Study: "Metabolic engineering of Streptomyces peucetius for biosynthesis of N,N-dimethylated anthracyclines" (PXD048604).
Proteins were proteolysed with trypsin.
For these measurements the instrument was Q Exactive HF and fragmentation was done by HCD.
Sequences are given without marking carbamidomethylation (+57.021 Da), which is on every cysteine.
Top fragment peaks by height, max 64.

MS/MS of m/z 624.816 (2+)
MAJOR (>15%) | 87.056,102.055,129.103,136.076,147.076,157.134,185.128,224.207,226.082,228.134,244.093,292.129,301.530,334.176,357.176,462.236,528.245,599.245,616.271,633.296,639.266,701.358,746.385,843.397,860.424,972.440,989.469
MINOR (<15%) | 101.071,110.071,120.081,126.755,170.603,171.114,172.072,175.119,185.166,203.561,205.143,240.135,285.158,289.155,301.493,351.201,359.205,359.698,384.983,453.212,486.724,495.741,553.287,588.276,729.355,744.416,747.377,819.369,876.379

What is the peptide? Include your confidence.
IGYQGNINELAG - 0.99

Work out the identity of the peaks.
| m/z | ion |
|---|---|
| 147.076 | y(2) |
| 136.076 | Y immonium |
| 102.055 | E immonium |
| 989.469 | b(9) |
| 616.271 | b(6)-NH3 |
| 633.296 | b(6) |
| 462.236 | b(4) |
| 972.440 | b(9)-NH3 |
| 860.424 | b(8) |
| 357.176 | internal INE |
| 334.176 | b(3) |
| 843.397 | b(8)-NH3 |
| 87.056 | N immonium |
| 746.385 | b(7) |
| 171.114 | b(2) |
| 729.355 | b(7)-NH3 |
| 285.158 | internal GNI |
| 101.071 | Q immonium |

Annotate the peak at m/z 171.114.
m/z 171.114 is identified as b(2), representing the first 2 residues (IG), charge 1+.

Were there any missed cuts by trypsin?
None were missed.